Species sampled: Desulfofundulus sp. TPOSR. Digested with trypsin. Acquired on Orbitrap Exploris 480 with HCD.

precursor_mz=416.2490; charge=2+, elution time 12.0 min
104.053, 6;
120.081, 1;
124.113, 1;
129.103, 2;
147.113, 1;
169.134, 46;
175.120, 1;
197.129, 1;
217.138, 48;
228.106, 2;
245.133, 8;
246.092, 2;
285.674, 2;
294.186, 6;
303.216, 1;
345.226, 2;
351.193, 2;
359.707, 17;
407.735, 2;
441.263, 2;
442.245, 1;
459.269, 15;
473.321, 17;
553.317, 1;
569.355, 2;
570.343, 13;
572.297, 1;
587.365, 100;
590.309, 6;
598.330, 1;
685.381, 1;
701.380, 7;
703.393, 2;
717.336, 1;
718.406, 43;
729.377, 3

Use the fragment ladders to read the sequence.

For the precursor at m/z 416.2490 in charge state 2+, the neutral mass is 830.483 Da.

y ladder, starting at 19.018 for water plus a proton, read from the C-terminus:
y1 147.113: +128.095 = K
y2 303.216: +156.103 = R
y4 473.321: +170.105 = a gap consistent with A + V, or G + L/I
y5 587.365: +114.044 = N
y6 718.406: +131.041 = M
End of the y ladder to MH+: 113.08 = L/I

In the b series, reading runs from the N-terminus and begins at a proton (1.007):
b2 245.133: +244.126 = a gap consistent with F + P, or L/I + M
b? 685.381: +440.248 = unidentified residues
Delta mass, final b ion to full peptide (MH+ minus water): 128.10 = K

Sequence with mass gaps: LMN[gap 170.105]RK. Mass does not tell L from I, so L stands for either.

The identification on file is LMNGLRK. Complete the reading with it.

170.105 = GL (calculated 170.106)
Calculated mass 830.480 Da; observed 830.483 Da.

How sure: firm, 98%
Peak annotations: {"y_1": 147.11, "y_2": 303.22, "y_4": 473.32, "y_5": 587.37, "y_5²⁺": 294.19, "y_6": 718.41, "y_6²⁺": 359.71, "b_2": 245.13, "b_6": 685.38, "y_1-H2O": 129.10, "y_5-NH3": 570.34, "y_5-NH3²⁺": 285.67, "y_6-NH3": 701.38, "y_6-NH3²⁺": 351.19, "a_2": 217.14, "parent-NH3²⁺": 407.74, "int. MN": 246.09, "Imm-M": 104.05}